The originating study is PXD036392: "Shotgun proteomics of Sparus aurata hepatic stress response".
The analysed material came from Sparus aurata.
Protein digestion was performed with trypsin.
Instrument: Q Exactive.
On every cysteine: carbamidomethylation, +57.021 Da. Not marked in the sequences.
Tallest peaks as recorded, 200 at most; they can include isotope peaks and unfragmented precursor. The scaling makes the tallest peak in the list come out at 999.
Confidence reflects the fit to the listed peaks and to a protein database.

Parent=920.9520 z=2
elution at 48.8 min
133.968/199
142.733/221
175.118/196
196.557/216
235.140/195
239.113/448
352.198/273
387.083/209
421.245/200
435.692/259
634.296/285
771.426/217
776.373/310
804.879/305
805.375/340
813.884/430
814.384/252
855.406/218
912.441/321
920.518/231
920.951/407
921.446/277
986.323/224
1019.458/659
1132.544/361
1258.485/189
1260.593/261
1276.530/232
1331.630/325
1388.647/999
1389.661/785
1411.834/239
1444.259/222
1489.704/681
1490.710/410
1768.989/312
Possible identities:
1) LTHTGAQINEAACDLAR 99%
Modified residues: only the fixed ones
Formula: C75H125N25O27S
Error: -0.2 ppm
Matched intensity: 72%
Backbone bonds with an ion: 10 of 16
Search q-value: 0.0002
Protein match: Betaine homocysteine methyltransferase 6 (BHMT6, A0A0A6YZ07)
Species: Sparus aurata
Order taken from the database: L1-T2, N9-E10, C13-A16
Explained peaks:
y13: 1388.647
y13 isotope: 1389.661
y14: 1489.704
y9: 1019.458
int(TH): 239.113
y15^2+: 813.884
y14 isotope: 1490.710
precursor^2+: 920.951
y10: 1132.544
y15-NH3^2+: 805.375
y12: 1331.630
precursor-NH3^2+: 912.441
y7: 776.373
y15-H2O^2+: 804.879
y5: 634.296
precursor^2+ isotope: 921.446
b3: 352.198
y11: 1260.593
y15^2+ isotope: 814.384
y16-H2O^2+: 855.406
y1: 175.118